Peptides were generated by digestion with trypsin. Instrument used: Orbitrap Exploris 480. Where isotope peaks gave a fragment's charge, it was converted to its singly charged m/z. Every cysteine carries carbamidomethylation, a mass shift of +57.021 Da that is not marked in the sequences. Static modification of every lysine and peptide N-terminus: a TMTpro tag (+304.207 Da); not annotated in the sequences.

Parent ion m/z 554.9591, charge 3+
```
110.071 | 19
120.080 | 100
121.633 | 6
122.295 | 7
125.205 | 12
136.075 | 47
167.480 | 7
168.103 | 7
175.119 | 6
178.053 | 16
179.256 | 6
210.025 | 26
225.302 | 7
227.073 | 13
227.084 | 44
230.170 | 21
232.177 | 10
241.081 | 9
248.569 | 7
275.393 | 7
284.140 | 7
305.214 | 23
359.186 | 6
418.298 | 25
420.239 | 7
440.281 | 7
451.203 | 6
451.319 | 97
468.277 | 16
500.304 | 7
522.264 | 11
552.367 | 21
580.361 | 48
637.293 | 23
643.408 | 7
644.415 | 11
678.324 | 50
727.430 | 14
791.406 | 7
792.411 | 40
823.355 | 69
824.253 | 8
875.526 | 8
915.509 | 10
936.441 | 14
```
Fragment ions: 120.080 = imm. F | 305.214 = intact tag | 451.319 = y1 | 522.264 = b2 | 580.361 = y2 | 637.293 = b3 | 727.430 = y3 | 823.355 = b5 | 936.441 = b6
Interpretation: GCDEGLFEK [0.99]
Chemical formula: C60[13C]14H117N13[15N]4O23S
Error: -1.5 ppm
Matched intensity: 43%
Bond coverage: 6 of 8
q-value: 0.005